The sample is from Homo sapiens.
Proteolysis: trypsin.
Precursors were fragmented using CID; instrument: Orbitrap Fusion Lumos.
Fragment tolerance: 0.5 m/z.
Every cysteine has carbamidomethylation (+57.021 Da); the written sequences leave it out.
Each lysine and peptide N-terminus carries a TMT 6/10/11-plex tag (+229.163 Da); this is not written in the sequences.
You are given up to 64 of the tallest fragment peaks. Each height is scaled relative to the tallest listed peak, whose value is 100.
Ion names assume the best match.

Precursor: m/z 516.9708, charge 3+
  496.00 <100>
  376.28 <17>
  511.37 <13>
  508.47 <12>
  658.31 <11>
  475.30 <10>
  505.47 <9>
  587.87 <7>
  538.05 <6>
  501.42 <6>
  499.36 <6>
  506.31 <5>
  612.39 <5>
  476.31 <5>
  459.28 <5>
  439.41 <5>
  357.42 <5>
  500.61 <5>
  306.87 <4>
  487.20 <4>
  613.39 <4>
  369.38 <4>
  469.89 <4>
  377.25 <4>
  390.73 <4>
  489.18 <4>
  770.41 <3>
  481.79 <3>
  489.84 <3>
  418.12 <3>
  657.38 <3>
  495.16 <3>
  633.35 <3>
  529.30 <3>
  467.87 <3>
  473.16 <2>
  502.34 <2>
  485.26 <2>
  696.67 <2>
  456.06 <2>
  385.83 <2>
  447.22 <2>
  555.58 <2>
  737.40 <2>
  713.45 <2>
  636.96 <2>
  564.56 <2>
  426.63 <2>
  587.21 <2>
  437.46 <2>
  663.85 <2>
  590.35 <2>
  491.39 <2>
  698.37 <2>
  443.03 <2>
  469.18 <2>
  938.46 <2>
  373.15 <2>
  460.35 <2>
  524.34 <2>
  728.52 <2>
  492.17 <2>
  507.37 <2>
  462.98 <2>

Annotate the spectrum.
376.28 (y1); 475.30 (y2); 612.39 (y3); 713.45 (y4); 737.40 (b5); 511.37 (p-H2O+++); 377.25 (y1 iso1)

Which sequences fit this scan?
AAFAM(+15.99)VTHVK
P(correct): 98%

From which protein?
Transformation/transcription domain-associated protein (TRRAP, Q9Y4A5), residues 2534 to 2543.

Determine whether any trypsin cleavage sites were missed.
None.